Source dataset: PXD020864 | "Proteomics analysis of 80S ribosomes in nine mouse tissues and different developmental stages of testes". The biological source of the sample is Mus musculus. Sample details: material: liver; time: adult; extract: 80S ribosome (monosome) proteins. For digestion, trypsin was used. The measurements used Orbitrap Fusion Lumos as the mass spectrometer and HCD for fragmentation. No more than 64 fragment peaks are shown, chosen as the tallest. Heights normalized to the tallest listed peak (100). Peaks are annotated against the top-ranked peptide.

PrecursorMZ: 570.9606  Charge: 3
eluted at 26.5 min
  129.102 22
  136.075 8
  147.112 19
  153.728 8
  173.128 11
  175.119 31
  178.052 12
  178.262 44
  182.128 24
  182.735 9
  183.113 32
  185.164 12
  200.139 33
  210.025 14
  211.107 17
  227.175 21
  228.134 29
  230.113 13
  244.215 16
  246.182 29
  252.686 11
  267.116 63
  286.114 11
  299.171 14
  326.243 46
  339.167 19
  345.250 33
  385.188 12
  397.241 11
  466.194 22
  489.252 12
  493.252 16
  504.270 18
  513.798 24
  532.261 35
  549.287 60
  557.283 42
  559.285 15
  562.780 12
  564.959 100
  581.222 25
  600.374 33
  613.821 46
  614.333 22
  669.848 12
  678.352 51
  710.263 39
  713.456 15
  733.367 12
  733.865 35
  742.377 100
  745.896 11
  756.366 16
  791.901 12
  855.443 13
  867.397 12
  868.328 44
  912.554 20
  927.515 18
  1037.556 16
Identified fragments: 175.119 y1, 493.252 y8++, 557.283 y9++, 613.821 y10++, 678.352 y11++, 742.377 y12++, 791.901 y13++, 228.134 b2, 733.367 y12-H2O++, 733.865 y12-NH3++, 211.107 b2-NH3, 339.167 b3-NH3, 532.261 b9-H2O++, 200.139 a2, 564.959 p-H2O+++
Sequence: QVQEIQSHMGRLER - 99%
Modifications: none
Calculated monoisotopic mass: 1709.8631 Da
Intensity explained: 38%
Cleavages seen: 7 of 13
Protein: Golgi SNAP receptor complex member 2 (Gosr2, O35166)
Location: 11-24